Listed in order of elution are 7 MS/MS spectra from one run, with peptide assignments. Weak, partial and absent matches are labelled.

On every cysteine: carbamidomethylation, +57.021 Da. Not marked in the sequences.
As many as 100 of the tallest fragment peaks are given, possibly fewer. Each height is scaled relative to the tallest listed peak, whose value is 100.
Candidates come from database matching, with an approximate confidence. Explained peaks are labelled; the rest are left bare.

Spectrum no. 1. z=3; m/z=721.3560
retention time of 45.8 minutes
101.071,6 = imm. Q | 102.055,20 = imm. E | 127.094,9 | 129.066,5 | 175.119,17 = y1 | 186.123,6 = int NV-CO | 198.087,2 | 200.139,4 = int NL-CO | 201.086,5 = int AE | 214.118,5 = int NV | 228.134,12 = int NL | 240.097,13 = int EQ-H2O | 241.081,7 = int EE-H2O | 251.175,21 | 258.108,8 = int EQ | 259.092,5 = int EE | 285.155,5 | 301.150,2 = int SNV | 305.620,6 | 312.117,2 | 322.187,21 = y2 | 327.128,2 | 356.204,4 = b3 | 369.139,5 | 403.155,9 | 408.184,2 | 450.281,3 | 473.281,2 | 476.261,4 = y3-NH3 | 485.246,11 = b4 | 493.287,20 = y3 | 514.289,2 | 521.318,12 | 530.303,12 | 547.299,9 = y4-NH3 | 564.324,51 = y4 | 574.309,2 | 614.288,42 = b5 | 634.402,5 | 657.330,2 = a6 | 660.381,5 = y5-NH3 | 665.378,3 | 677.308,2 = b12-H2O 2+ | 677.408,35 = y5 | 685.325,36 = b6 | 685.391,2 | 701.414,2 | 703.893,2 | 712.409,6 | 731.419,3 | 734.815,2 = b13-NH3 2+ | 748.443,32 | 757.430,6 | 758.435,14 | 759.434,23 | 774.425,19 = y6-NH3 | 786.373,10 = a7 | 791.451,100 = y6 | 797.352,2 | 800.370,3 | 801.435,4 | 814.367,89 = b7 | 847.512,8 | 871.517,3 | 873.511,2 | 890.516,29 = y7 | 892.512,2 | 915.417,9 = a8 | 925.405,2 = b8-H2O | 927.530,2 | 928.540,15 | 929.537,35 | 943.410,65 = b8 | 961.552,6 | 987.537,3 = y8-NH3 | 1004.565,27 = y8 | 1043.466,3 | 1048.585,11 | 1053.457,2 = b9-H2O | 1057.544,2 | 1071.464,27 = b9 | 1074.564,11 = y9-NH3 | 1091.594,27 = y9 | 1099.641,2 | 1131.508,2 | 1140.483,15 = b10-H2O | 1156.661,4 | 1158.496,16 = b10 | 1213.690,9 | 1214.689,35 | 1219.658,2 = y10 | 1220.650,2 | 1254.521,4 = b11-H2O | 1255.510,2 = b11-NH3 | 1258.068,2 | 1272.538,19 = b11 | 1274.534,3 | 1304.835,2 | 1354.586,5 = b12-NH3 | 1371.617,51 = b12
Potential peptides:
#1 RQAEEAEEQSNVNLAK[Carbamyl]FR | good, 90%

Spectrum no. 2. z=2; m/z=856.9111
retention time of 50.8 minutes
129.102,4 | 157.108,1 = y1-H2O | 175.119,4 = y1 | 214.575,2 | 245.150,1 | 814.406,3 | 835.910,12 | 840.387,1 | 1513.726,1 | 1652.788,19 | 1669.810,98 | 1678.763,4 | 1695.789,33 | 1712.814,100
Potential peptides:
#1 RCEFVMEVTNK[Acetyl]TR as its M+1 isotope | tentative, 55%
#2 anything else | tentative, 45%

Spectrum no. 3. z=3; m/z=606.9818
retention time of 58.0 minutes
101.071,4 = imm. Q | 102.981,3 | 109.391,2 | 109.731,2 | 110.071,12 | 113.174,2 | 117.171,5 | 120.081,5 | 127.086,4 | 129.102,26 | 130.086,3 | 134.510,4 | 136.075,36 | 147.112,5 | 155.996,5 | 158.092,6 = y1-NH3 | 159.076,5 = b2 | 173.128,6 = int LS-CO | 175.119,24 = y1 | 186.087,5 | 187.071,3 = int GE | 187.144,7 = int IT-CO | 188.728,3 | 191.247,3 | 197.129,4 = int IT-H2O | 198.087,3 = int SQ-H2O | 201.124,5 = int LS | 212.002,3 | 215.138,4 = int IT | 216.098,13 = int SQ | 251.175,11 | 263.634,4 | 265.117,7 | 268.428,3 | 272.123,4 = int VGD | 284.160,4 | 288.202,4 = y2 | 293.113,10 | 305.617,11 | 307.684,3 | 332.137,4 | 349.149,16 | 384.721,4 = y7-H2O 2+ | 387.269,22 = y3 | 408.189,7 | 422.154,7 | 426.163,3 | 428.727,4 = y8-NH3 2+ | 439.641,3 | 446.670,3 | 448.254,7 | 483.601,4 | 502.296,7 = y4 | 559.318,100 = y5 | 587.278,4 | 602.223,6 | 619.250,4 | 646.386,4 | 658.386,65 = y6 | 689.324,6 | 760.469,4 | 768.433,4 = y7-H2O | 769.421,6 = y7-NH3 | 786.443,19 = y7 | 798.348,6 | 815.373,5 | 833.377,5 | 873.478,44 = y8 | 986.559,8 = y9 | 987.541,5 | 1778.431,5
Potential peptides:
#1 TGECK[Acetyl]ITLSQVGDVLR as its M+1 isotope | firm, 99%
Organism: Mus musculus

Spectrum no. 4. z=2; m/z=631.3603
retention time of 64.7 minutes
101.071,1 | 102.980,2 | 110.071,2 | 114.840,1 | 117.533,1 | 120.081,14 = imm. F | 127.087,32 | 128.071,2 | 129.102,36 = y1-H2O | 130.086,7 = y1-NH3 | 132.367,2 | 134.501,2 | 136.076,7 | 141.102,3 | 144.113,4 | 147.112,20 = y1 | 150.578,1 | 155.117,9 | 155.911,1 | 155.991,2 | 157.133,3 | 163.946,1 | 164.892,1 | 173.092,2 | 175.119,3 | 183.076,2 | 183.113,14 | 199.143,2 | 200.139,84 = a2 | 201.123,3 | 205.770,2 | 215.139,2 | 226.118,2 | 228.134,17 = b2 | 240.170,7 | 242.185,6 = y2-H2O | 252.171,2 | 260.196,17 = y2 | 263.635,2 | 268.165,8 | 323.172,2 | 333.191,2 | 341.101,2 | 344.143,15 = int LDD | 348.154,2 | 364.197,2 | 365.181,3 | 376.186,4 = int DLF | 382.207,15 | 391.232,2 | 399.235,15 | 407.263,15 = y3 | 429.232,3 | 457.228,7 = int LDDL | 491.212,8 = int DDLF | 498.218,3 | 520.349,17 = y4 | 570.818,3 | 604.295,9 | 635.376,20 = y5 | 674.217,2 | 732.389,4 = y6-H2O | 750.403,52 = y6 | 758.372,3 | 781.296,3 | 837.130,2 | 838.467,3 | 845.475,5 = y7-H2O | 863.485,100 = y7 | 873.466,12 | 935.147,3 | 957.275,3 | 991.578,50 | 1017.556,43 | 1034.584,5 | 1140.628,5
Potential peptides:
#1 NLK[Acetyl]LDDLFLK as its M+1 isotope | firm, 99%
Organism: Mus musculus

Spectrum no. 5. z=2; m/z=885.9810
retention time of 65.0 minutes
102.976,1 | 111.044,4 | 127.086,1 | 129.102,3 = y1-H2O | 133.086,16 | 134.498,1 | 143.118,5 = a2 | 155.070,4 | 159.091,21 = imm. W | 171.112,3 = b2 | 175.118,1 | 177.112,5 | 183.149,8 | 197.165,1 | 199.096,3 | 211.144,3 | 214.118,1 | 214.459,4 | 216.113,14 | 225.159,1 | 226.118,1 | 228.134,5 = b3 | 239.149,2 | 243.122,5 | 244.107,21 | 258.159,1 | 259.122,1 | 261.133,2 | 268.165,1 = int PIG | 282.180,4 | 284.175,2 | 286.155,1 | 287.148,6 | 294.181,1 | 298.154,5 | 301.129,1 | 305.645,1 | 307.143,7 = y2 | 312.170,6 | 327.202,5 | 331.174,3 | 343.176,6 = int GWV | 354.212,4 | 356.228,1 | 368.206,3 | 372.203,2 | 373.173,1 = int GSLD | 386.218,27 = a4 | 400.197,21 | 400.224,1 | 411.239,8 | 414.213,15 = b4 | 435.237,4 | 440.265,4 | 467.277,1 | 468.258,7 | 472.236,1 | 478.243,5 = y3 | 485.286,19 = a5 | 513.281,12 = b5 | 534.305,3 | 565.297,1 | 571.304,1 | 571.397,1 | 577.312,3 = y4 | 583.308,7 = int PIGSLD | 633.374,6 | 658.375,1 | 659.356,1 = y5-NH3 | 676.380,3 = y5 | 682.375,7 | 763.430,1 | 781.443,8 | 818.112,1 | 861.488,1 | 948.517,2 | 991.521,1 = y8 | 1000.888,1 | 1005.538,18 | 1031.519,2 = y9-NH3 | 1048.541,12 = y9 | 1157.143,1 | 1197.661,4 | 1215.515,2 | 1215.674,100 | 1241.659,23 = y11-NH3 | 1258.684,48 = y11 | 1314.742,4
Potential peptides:
#1 GIGWVPIGSLDVVK[Carbamyl]CK | fair, 75%
#2 anything else | speculative, 25%

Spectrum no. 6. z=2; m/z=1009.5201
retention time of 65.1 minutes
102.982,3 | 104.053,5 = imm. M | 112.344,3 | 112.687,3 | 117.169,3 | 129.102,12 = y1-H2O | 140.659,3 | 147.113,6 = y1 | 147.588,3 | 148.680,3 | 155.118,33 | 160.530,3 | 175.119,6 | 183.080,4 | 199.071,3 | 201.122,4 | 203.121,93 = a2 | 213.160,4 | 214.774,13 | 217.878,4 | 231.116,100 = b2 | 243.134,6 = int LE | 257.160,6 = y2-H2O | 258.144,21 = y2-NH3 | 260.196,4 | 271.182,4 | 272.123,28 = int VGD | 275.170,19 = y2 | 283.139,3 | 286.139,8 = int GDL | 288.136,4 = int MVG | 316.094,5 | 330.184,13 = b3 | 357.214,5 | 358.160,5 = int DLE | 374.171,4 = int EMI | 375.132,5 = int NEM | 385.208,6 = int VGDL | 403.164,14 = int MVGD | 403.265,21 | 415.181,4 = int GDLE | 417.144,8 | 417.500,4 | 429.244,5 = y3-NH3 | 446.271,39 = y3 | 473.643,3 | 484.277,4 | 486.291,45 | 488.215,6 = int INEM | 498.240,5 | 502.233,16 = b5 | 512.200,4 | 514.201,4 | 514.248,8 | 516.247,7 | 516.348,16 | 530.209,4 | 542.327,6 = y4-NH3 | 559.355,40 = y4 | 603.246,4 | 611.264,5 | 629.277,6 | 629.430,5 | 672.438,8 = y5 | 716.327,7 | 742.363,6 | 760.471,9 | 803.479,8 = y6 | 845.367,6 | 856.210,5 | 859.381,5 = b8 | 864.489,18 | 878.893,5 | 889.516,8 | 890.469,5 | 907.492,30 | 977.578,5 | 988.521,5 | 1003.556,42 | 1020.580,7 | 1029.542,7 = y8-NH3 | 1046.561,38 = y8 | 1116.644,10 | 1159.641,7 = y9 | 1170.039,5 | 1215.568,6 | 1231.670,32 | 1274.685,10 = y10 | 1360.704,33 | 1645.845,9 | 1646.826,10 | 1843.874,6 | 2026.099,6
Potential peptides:
#1 VMVGDLEDINEMIIK[Carbamyl]QK | good, 90%
Organism: Mus musculus

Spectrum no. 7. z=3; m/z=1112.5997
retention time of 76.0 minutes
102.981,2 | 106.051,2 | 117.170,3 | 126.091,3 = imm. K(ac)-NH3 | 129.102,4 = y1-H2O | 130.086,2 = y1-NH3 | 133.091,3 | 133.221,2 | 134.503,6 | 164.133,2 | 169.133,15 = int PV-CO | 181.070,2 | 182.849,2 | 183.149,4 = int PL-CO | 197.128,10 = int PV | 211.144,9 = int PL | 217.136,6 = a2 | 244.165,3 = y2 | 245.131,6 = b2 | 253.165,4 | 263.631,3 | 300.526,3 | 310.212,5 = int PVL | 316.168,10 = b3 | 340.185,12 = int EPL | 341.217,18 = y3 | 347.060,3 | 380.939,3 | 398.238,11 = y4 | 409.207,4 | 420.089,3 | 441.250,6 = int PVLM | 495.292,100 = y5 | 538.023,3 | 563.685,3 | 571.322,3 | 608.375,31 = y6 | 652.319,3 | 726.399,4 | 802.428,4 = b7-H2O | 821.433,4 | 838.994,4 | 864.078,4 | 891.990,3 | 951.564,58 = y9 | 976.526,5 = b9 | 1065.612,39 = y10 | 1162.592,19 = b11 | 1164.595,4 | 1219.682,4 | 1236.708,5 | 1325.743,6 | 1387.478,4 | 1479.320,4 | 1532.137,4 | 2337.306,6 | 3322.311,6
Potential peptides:
#1 IMAVNKYGVGEPLESAPVLMK[Acetyl]NPFVLPGPPK as its M+1 isotope | good, 85%
#2 anything else | speculative, 15%
Organism: Mus musculus

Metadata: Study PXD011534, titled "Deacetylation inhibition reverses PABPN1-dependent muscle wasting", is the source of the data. Organism(s): Mus musculus. Muscle protein reduced (DTT), alkylated (IAA), trypsin-digested; acetyl-lysine peptides enriched with PTMScan immunoaffinity beads, C18 cleanup; one-hour gradient on Q Exactive HF, technical duplicates. The peptides come from proteins digested with trypsin.